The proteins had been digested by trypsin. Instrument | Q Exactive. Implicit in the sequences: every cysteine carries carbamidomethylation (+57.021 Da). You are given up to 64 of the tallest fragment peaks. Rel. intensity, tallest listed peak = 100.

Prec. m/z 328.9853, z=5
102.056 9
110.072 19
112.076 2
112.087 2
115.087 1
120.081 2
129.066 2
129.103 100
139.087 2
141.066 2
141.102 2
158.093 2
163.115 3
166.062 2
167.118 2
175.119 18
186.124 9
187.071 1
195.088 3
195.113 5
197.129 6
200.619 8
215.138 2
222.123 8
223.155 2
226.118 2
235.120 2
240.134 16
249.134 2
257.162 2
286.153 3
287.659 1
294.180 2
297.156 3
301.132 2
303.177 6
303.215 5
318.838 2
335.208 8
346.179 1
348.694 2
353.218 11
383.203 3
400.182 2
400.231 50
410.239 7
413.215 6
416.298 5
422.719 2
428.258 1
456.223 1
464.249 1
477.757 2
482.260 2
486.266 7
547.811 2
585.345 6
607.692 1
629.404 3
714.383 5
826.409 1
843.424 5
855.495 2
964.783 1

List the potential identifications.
{"EKLGEIKEEGKPQR": "almost certain"}

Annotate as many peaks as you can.
175.119 y1
303.177 y2
400.231 y3
200.619 y3++
585.345 y5
714.383 y6
843.424 y7
486.266 y8++
428.258 b4
158.093 y1-NH3
286.153 y2-NH3
383.203 y3-NH3
348.694 y6-H2O++
826.409 y7-NH3
413.215 y7-H2O++
477.757 y8-NH3++
240.134 b2-H2O
353.218 b3-H2O
410.239 b4-H2O
102.056 a1
186.124 internal GK
187.071 internal GE
226.118 internal PQ
112.087 imm. R-NH3

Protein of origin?
60S ribosomal protein L4-A (NCU03757, Q1K7B7), residues 337 to 350.

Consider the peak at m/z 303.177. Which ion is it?
m/z 303.177 represents y2, namely the last 2 residues (QR), charge 1+.